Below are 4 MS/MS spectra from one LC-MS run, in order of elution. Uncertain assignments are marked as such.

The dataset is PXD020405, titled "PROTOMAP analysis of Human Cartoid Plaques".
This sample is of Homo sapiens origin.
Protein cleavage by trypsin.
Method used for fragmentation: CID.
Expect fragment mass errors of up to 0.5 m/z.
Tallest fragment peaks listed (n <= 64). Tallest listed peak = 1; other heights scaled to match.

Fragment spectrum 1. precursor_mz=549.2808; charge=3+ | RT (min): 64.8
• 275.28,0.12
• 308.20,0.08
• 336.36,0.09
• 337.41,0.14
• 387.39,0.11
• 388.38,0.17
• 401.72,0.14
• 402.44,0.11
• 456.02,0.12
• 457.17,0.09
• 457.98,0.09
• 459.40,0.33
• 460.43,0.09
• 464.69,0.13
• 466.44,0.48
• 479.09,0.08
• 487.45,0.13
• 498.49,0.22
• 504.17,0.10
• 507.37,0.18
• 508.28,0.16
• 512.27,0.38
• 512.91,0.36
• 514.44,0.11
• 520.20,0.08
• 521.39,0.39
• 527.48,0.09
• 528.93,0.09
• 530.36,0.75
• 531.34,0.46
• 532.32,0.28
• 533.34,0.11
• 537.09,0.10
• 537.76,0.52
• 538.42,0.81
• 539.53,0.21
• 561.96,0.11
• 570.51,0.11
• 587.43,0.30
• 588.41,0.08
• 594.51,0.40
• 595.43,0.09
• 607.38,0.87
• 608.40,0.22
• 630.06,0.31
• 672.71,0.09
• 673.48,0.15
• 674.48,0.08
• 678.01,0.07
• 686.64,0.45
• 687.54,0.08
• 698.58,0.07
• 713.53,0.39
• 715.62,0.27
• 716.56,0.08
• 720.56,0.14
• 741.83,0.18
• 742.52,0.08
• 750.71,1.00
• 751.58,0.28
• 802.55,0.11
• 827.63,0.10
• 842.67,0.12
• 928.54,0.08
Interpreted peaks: no assignments
Leading candidate: unidentified

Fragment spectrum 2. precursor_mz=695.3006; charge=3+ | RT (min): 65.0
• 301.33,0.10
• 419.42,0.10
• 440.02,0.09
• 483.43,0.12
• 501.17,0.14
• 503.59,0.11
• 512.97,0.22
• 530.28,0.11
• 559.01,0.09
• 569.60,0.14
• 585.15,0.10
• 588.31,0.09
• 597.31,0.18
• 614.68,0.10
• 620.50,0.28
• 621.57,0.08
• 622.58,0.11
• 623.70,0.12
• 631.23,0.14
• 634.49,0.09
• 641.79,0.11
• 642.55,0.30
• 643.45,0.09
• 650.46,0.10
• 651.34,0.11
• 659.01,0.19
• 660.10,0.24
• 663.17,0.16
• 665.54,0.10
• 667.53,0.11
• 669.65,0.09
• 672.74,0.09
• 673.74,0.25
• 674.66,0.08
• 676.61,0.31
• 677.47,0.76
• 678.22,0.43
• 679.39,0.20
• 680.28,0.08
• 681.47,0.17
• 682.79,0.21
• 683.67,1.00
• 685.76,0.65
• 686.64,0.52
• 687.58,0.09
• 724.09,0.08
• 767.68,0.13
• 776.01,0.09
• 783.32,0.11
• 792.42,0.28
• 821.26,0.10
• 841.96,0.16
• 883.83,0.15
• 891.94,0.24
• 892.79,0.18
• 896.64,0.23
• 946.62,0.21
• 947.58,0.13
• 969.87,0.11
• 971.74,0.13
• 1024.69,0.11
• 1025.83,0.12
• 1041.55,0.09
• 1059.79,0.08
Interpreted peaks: 419.42 -> y4 | 620.50 -> y6 +SN | 896.64 -> y8 +EM(ox) | 1024.69 -> y9 +Q | 512.97 -> y9++ | 569.60 -> y10++ +L | 301.33 -> b3 +GDQ | 588.31 -> b6 +TVS | 946.62 -> b9 +DNE | 1059.79 -> b10 +L | 659.01 -> b12++ +QE | 776.01 -> b14++ +M(ox)S | 483.43 -> b5-H2O | 621.57 -> y6 isotope | 947.58 -> b9 isotope
Leading candidate: GDQTVSDNELQEM(ox)SNQGSK at M+1
Confidence: weak, 60%
Alternative assignments: GDQTVSDNELQ(deam)EM(ox)SNQGSK (very weak, 25%)
The extra dalton could be deamidation or an isotope peak.

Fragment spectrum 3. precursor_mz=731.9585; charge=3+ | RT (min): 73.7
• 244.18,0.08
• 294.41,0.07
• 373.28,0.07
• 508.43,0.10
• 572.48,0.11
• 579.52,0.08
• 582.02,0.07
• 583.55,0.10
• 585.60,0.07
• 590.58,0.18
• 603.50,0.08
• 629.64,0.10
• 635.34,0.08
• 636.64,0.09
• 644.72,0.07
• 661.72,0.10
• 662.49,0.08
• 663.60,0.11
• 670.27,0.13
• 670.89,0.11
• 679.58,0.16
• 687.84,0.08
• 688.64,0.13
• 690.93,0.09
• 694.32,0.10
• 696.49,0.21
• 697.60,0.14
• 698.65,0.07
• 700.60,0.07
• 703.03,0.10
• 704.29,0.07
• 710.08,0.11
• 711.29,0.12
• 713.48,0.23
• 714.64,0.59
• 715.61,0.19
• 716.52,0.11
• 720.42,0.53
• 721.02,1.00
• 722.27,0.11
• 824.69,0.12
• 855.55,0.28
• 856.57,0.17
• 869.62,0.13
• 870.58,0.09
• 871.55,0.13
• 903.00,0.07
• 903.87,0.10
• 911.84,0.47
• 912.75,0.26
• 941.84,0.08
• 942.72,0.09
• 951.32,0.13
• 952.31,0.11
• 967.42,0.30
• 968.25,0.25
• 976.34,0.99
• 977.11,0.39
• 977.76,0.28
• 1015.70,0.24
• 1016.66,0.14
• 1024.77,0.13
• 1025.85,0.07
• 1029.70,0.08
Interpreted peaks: 294.41 -> y2 +FK | 855.55 -> y7 | 1015.70 -> y8 +C(cam) | 508.43 -> y8++ | 572.48 -> y9++ +Q | 629.64 -> y10++ +N | 703.03 -> y11++ +F | 824.69 -> y13++ +DK | 911.84 -> y14++ +C(pam) | 976.34 -> y15++ +E | 244.18 -> b2 +DQ | 373.28 -> b3 +E | 590.58 -> b9++ | 951.32 -> b15++ | 1024.77 -> b16++ +F | 679.58 -> y5-H2O | 856.57 -> y7 isotope | 1016.66 -> y8 isotope
Leading candidate: DQEC(pam)DKFNQC(cam)GTC(cam)NEFK
Confidence: strong, 90%
Modifications: propionamide on C4, carbamidomethylation on C10 and carbamidomethylation on C13
Mass error: -1.1 ppm
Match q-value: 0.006

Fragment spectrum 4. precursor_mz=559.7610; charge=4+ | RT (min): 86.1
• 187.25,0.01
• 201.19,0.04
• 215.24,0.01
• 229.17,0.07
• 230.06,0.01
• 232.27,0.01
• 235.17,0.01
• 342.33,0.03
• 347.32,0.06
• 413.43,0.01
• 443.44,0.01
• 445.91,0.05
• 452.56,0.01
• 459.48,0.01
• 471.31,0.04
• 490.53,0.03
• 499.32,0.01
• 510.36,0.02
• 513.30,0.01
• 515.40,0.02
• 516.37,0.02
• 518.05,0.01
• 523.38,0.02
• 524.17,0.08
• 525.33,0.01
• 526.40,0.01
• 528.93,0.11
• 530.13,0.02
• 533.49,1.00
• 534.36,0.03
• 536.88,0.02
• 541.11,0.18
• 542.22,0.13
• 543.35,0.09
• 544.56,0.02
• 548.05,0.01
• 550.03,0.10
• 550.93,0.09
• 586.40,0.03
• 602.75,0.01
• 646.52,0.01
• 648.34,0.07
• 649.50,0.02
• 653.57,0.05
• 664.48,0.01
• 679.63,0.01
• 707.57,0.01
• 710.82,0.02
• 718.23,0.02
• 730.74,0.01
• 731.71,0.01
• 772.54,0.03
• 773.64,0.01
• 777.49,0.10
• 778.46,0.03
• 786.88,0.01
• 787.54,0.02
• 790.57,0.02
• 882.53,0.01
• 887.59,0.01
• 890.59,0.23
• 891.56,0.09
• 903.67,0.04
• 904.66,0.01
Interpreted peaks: 229.17 -> b2 +VE | 342.33 -> b3 +L | 471.31 -> b4 +E | 586.40 -> b5 +D | 772.54 -> b6 +W | 201.19 -> a2 | 773.64 -> b6 isotope
Leading candidate: VELEDWN(deam)GRTSTADYAMFK at M+2
Confidence: strong, 90%
Modifications: deamidation on N7